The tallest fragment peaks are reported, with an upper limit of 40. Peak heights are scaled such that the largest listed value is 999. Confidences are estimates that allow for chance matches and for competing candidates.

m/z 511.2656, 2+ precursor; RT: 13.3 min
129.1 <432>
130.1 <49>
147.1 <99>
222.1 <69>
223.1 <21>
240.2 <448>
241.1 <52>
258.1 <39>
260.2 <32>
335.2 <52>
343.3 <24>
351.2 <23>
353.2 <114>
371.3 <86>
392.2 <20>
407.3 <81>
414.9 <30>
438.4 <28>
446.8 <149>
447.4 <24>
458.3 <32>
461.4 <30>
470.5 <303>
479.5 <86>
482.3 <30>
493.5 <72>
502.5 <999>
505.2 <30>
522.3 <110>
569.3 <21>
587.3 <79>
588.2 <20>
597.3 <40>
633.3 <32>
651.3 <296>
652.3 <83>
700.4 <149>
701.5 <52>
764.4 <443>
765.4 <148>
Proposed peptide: EKIEDM[+15.9949]IK
Certainty: secure
Lower-ranked matches: n/a
Molecular formula: C43H76N10O16S | Calculated monoisotopic mass: 1020.5161 Da | Error: +0.5 ppm | Explained intensity: 77% | Bond coverage: 7 of 7 | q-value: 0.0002 | From protein: General stress protein (Ccel_1336, B8I192) | Neutral mass: 1020.517 Da
Assigned peaks:
y1-H2O 129.1
y1 147.1
b2-H2O 240.2
b2 258.1
y2 260.2
a3 343.3
b3-H2O 353.2
b3 371.3
y3 407.3
y7^2 446.8
b4-H2O 482.3
precursor-H2O^2 502.5
y4-NH3 505.2
y4 522.3
a5 587.3
b5-H2O 597.3
y5-H2O 633.3
y5 651.3
y5 13C 652.3
y6 764.4
y6 13C 765.4

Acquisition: Sample conditions: organism: Ruminiclostridium cellulolyticum + Desulfovibrio vulgaris + Methanospirillum hungatei + Methanosaeta concilii; strain: H10 + Hildenborough + JF-1 + GP6; material: cells (quad-culture cell pellet); medium: modified VM medium with 10 g/L cellulose. Proteins were proteolysed with trypsin. Tandem mass spectra were obtained on LTQ Orbitrap Elite by means of HCD fragmentation. Fragment tolerance: 0.5 m/z.